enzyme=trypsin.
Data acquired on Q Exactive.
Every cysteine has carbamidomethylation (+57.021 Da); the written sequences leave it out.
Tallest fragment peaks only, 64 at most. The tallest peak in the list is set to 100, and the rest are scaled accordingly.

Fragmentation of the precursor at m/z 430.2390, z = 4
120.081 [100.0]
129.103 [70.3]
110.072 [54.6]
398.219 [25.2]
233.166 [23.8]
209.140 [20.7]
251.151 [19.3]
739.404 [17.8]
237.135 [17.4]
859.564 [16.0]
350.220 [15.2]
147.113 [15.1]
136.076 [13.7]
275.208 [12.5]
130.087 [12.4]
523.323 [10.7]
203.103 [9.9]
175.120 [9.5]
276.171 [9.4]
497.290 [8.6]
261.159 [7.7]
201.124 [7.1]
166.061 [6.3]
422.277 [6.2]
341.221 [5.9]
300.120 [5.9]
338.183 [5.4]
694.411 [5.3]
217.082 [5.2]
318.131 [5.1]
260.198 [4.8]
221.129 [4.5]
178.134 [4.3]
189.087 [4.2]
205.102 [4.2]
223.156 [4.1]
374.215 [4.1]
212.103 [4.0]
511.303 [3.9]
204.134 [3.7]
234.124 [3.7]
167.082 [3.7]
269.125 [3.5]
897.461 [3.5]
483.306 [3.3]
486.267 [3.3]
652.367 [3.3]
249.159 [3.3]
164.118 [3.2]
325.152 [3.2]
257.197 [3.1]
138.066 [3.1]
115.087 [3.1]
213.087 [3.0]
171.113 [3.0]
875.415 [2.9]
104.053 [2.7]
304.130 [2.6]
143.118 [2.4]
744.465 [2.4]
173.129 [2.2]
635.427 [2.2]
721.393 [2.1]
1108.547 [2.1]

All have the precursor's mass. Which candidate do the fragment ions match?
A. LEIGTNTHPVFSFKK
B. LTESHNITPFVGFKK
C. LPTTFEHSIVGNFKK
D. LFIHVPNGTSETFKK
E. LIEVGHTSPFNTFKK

D, peptide LFIHVPNGTSETFKK.

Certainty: very high, 99%
Annotation: y1 at 147.113, y2 at 275.208, y3 at 422.277, y4 at 523.323, y5 at 652.367, y6 at 739.404, y8 at 897.461, y10 at 1108.547, b2 at 261.159, b4 at 511.303, y1-18 at 129.103, y1-17 at 130.087, y2-18 at 257.197, y6-18 at 721.393, a2 at 233.166, a4 at 483.306, internal-TS at 189.087, internal-HV-28 at 209.140, internal-PN at 212.103, internal-SE at 217.082, internal-IH-28 at 223.156, internal-HV at 237.135, internal-IH at 251.151, internal-PNG at 269.125, internal-FK at 276.171, internal-TSE-18 at 300.120, internal-TSE at 318.131, internal-IHV at 350.220, internal-FIH at 398.219, internal-FIHV at 497.290, imm(H) at 110.072, imm(F) at 120.081